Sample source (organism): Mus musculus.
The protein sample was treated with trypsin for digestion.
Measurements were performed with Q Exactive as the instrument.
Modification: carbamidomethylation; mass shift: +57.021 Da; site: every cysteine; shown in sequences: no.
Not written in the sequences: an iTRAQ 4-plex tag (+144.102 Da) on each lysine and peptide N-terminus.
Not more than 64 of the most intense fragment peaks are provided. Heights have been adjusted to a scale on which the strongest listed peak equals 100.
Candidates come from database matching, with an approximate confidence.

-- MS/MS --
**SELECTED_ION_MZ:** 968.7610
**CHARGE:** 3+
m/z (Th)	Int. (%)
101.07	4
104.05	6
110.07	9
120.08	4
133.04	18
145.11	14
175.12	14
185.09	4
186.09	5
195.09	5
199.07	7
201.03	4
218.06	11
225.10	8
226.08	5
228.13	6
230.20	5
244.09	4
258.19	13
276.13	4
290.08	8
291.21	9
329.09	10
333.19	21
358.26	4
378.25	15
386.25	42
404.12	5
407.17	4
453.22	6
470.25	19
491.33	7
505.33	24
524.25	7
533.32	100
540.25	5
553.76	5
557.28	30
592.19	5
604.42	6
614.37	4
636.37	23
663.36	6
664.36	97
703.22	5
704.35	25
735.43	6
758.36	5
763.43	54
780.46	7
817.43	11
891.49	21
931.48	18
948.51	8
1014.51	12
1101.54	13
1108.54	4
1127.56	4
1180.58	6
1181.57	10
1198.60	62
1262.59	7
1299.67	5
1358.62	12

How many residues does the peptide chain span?
The peptide is 23 residues long.

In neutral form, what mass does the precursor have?
With 1.00728 as the proton mass, (m/z − 1.00728) × 3 = 2903.261 Da.

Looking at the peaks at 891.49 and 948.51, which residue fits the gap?
A gap of 57.02 fits glycine (G), residue mass 57.02.

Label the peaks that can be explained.
y1 +R	175.12
y3 +GT	333.19
y4 +H	470.25
y5 +S	557.28
y6 +F	704.35
y7 +L	817.43
y8 +N	931.48
y11 +PSM[Oxidation]	1262.59
b1 +L	258.19
b2 +Q	386.25
b3 +F	533.32
b4 +M	664.36
b5 +V	763.43
b6 +Q	891.49
b7 +G	948.51
b8 +C	1108.54
y4-NH3	453.22
y5-NH3	540.25
y9-CH4SO	1014.51
y10-CH4SO	1101.54
y11-CH4SO	1198.60
y12-CH4SO	1358.62
a1	230.20
a2	358.26
a3	505.33
a4	636.37
a5	735.43
internal PS	185.09
internal QG	186.09
internal HG	195.09
internal GC	218.06
internal SH	225.10
internal EN-H2O	226.08
internal VQ	228.13
internal EN	244.09
internal QF	276.13
internal CE	290.08
internal CEN	404.12
internal QFM	407.17
immonium Q	101.07
immonium M	104.05
immonium H	110.07
immonium F	120.08
immonium C(cam)	133.04
tag ion	145.11

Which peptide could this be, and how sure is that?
{"LQFMVQGCENMCPSM[Oxidation]NLFSHGTR": 0.95}

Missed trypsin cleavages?
Count: 0.

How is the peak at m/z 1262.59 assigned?
That peak, m/z 1262.59, is y11: the last 11 residues (PSMNLFSHGTR), charge 1+.

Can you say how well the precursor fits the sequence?
Computed m/z 968.7662, giving -5.3 ppm error.

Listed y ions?
y1, y3, y4, y5, y6, y7, y8 and y11.